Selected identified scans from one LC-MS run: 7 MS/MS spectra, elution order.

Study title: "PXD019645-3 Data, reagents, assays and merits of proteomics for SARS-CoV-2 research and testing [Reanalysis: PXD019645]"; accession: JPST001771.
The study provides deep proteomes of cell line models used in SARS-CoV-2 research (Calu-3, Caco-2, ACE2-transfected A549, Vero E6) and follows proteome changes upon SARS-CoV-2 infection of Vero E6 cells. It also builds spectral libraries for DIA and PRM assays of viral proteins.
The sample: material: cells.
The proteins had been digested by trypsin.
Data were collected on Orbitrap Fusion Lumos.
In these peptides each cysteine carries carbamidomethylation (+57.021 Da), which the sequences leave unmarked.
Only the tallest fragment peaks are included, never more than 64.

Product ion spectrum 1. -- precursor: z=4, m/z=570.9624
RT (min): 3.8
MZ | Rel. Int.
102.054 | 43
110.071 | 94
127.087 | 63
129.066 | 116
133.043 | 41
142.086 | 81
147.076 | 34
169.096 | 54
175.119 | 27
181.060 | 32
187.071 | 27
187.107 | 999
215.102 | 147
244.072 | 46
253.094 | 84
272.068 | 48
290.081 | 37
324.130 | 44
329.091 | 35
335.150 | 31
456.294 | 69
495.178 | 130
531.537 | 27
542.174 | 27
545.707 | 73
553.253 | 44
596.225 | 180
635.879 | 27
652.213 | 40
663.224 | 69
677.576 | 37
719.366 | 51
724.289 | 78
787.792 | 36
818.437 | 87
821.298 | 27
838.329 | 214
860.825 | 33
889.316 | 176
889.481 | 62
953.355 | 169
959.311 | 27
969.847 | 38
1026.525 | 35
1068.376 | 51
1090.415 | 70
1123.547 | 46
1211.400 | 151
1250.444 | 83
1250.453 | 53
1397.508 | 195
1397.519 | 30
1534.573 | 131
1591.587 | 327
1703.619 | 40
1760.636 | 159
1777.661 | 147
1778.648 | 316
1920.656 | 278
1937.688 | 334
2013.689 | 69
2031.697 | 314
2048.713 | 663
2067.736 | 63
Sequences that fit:
  DVECGEGHFCHDNQTCCR (99%)
Assigned peaks: 175.119 = y1 +R, 335.150 = y2 +C, 495.178 = y3 +C, 596.225 = y4 +T, 724.289 = y5 +Q, 838.329 = y6 +N, 953.355 = y7 +D, 1090.415 = y8 +H, 545.707 = y8 2+, 1250.444 = y9 +C, 1397.519 = y10 +F, 1534.573 = y11 +H, 1591.587 = y12 +G, 860.825 = y13 2+ +E, 1777.661 = y14 +G, 1937.688 = y15 +C, 215.102 = b2 +DV, 821.298 = y6-NH3, 787.792 = y12-NH3 2+, 1703.619 = y13-NH3, 1760.636 = y14-NH3, 1920.656 = y15-NH3, 2048.713 = y16-H2O, 187.107 = a2, 187.071 = GE internal, 253.094 = HD internal, 272.068 = EC-H2O internal, 290.081 = EC internal, 324.130 = EGH internal, 102.054 = imm(E), 110.071 = imm(H), 133.043 = imm(C(cam))

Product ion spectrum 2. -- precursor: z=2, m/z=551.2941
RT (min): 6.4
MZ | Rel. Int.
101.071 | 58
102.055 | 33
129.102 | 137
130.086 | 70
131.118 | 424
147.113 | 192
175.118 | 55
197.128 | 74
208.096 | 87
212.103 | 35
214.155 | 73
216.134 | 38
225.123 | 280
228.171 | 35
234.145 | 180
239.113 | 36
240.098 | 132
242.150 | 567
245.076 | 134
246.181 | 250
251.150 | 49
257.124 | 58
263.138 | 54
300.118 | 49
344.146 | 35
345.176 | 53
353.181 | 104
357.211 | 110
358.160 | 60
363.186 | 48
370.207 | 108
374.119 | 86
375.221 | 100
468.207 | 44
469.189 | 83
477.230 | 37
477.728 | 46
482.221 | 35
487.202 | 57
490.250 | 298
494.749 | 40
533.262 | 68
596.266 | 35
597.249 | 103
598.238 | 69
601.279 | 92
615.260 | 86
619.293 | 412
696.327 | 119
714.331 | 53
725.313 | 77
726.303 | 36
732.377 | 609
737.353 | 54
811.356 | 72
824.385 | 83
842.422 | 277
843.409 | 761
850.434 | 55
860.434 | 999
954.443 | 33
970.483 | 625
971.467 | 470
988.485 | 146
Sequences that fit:
  IQQLEDEVK (99%)
Assigned peaks: 147.113 = y1 +K, 246.181 = y2 +V, 375.221 = y3 +E, 490.250 = y4 +D, 619.293 = y5 +E, 732.377 = y6 +L, 860.434 = y7 +Q, 988.485 = y8 +Q, 494.749 = y8 2+, 242.150 = b2 +IQ, 370.207 = b3 +Q, 129.102 = y1-H2O, 130.086 = y1-NH3, 228.171 = y2-H2O, 357.211 = y3-H2O, 601.279 = y5-H2O, 842.422 = y7-H2O, 843.409 = y7-NH3, 970.483 = y8-H2O, 971.467 = y8-NH3, 225.123 = b2-NH3, 353.181 = b3-NH3, 214.155 = a2, 245.076 = ED internal, 257.124 = QQ internal, 344.146 = DEV internal, 358.160 = LED internal, 374.119 = EDE internal, 487.202 = LEDE internal, 101.071 = imm(Q), 102.055 = imm(E)

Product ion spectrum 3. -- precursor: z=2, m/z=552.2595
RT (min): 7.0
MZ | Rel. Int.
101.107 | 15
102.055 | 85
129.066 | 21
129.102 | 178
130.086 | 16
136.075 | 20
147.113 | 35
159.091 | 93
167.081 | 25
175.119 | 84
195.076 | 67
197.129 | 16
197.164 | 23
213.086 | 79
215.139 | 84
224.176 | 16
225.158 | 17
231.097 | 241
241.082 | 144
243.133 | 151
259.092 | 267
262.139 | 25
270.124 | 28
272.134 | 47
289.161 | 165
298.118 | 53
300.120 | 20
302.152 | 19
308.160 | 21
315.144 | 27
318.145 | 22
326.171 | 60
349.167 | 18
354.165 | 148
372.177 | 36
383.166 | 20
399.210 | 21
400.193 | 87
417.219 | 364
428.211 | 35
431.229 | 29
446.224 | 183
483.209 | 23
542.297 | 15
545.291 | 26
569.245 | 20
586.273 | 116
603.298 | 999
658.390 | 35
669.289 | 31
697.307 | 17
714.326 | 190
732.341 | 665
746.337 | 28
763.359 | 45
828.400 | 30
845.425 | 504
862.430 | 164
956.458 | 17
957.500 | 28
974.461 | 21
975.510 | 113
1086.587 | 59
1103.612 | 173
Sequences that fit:
  EELEWQNR (99%)
Assigned peaks: 175.119 = y1 +R, 289.161 = y2 +N, 417.219 = y3 +Q, 603.298 = y4 +W, 302.152 = y4 2+, 732.341 = y5 +E, 845.425 = y6 +L, 974.461 = y7 +E, 259.092 = b2 +EE, 372.177 = b3 +L, 272.134 = y2-NH3, 399.210 = y3-H2O, 400.193 = y3-NH3, 586.273 = y4-NH3, 714.326 = y5-H2O, 828.400 = y6-NH3, 956.458 = y7-H2O, 241.082 = b2-H2O, 354.165 = b3-H2O, 483.209 = b4-H2O, 669.289 = b5-H2O, 102.055 = a1, 231.097 = a2, 215.139 = EL-CO internal, 243.133 = EL internal, 315.144 = WQ internal, 159.091 = imm(W)

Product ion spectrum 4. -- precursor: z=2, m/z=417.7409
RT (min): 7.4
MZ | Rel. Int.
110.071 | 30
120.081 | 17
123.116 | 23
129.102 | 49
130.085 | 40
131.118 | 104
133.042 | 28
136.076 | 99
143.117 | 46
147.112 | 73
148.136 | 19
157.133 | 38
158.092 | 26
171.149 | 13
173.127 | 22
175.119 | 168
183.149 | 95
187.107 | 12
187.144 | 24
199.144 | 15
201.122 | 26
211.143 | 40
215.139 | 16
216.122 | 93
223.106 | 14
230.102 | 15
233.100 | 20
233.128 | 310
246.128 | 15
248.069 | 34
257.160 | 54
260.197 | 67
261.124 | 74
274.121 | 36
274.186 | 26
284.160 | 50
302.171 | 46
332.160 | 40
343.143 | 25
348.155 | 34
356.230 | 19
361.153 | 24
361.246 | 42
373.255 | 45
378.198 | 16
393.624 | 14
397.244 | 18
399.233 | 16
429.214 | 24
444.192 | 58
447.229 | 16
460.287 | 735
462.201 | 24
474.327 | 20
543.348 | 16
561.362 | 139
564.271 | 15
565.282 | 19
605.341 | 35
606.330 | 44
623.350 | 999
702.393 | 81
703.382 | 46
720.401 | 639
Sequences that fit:
  LCSLTLK (90%)
Assigned peaks: 147.112 = y1 +K, 260.197 = y2 +L, 361.246 = y3 +T, 474.327 = y4 +L, 561.362 = y5 +S, 274.121 = b2 +LC, 361.153 = b3 +S, 129.102 = y1-H2O, 130.085 = y1-NH3, 543.348 = y5-H2O, 703.382 = y6-H2O, 343.143 = b3-H2O, 246.128 = a2, 133.042 = imm(C(cam))

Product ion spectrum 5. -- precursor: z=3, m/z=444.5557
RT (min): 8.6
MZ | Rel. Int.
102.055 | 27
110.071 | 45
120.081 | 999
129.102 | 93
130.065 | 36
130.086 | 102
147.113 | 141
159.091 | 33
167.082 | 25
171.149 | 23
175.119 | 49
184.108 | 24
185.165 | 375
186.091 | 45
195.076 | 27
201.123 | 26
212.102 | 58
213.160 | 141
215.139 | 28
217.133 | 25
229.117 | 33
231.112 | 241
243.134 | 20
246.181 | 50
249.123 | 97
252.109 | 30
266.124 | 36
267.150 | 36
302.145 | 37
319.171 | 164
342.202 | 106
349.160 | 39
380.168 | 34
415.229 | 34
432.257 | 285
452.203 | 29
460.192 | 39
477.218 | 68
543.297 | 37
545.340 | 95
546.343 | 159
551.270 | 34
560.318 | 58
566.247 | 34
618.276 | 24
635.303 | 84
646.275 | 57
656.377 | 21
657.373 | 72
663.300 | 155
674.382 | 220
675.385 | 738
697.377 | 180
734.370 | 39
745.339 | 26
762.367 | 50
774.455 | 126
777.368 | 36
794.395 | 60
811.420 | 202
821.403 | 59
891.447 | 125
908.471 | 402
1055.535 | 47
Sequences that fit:
  EFFPNHQWVK (99%)
Assigned peaks: 147.113 = y1 +K, 246.181 = y2 +V, 432.257 = y3 +W, 560.318 = y4 +Q, 697.377 = y5 +H, 811.420 = y6 +N, 908.471 = y7 +P, 1055.535 = y8 +F, 129.102 = y1-H2O, 130.086 = y1-NH3, 415.229 = y3-NH3, 543.297 = y4-NH3, 794.395 = y6-NH3, 891.447 = y7-NH3, 102.055 = a1, 249.123 = a2, 184.108 = PN-CO internal, 212.102 = PN internal, 252.109 = NH internal, 266.124 = HQ internal, 349.160 = PNH internal, 380.168 = NHQ internal, 452.203 = HQW internal, 477.218 = PNHQ internal, 551.270 = HQWV internal, 566.247 = NHQW internal, 663.300 = PNHQW internal, 762.367 = PNHQWV internal, 110.071 = imm(H), 120.081 = imm(F), 159.091 = imm(W)

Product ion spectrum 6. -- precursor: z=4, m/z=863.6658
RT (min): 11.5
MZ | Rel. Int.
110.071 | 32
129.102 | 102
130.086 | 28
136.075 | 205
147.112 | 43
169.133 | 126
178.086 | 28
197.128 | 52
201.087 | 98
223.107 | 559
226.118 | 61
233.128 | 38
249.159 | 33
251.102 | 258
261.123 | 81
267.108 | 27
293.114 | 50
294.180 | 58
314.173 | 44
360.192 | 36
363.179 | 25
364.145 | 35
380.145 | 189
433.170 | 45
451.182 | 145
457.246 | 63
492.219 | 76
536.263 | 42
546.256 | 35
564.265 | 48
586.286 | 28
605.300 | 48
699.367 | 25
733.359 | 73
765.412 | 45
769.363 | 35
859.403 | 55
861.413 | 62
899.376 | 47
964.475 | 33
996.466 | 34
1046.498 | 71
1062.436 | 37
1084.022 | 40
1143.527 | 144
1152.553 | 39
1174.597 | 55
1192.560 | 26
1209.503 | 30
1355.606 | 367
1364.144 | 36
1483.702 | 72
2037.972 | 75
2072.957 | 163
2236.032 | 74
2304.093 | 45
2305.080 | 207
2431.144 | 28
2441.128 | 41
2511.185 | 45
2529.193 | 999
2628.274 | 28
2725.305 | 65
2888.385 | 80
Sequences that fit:
  SYEALYPVPQHELQQGQKPDFHCLEYFK (99%)
Assigned peaks: 147.112 = y1 +K, 294.180 = y2 +F, 457.246 = y3 +Y, 586.286 = y4 +E, 699.367 = y5 +L, 859.403 = y6 +C, 996.466 = y7 +H, 1143.527 = y8 +F, 1355.606 = y10 +PD, 1483.702 = y11 +K, 2037.972 = y16, 1084.022 = y17 2+ +E, 2304.093 = y18 +H, 1152.553 = y18 2+, 2529.193 = y20 +PQ, 2628.274 = y21 +V, 2725.305 = y22 +P, 2888.385 = y23 +Y, 251.102 = b2 +SY, 380.145 = b3 +E, 451.182 = b4 +A, 564.265 = b5 +L, 129.102 = y1-H2O, 130.086 = y1-NH3, 733.359 = y11-H2O 2+, 2511.185 = y20-H2O, 433.170 = b4-H2O, 546.256 = b5-H2O, 223.107 = a2, 169.133 = PV-CO internal, 197.128 = PV internal, 201.087 = EA internal, 226.118 = PQ internal, 233.128 = YP-CO internal, 261.123 = YP internal, 267.108 = HE internal, 293.114 = YE internal, 314.173 = EAL internal, 360.192 = YPV internal, 363.179 = PQH internal, 492.219 = PQHE internal, 605.300 = PQHEL internal, 110.071 = imm(H), 136.075 = imm(Y)

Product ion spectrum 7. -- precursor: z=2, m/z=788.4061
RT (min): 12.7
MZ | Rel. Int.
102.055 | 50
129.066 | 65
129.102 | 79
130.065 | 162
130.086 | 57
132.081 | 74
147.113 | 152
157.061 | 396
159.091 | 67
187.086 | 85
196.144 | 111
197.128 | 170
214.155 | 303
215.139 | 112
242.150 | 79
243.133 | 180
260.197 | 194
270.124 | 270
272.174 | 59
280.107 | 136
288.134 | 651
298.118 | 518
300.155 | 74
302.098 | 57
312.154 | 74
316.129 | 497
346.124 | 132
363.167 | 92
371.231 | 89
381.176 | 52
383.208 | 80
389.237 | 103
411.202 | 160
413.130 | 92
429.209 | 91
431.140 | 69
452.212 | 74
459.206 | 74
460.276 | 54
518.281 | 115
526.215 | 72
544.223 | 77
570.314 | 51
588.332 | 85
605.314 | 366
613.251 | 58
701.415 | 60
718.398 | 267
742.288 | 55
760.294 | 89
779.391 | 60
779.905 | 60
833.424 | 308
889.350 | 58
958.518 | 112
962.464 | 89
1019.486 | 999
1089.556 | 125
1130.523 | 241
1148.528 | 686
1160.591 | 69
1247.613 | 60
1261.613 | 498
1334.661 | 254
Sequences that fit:
  QISSAMEQLQEALK (98%)
Assigned peaks: 147.113 = y1 +K, 260.197 = y2 +L, 460.276 = y4 +EA, 588.332 = y5 +Q, 701.415 = y6 +L, 958.518 = y8 +EQ, 1089.556 = y9 +M, 1160.591 = y10 +A, 1334.661 = y12 +SS, 242.150 = b2 +QI, 129.102 = y1-H2O, 130.086 = y1-NH3, 312.154 = b3-NH3, 214.155 = a2, 779.391 = precursor-H2O 2+, 102.055 = imm(E)